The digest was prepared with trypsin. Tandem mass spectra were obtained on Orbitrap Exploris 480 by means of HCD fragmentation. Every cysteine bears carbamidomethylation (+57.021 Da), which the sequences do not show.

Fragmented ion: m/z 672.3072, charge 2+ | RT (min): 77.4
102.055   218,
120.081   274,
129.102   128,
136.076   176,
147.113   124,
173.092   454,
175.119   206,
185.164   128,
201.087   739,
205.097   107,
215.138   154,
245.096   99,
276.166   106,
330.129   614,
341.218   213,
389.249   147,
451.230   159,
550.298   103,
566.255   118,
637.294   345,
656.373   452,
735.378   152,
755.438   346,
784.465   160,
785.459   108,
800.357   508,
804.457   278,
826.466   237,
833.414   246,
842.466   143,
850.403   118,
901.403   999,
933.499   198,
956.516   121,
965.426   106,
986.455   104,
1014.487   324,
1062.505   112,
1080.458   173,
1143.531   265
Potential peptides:
1) AEEITYADFER (99%)
Formula: C59H86N14O22 | Calculated mass: 1342.6041 Da | Intensity explained: 57% | Bonds covered: 8 of 10 | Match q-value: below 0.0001 | Observed mass: 1342.600 Da
Ion assignments:
175.119 y1
451.230 y3
566.255 y4
637.294 y5
800.357 y6
901.403 y7
1014.487 y8
1143.531 y9
201.087 b2
330.129 b3
173.092 a2
215.138 internal IT
102.055 Imm-E
120.081 Imm-F
136.076 Imm-Y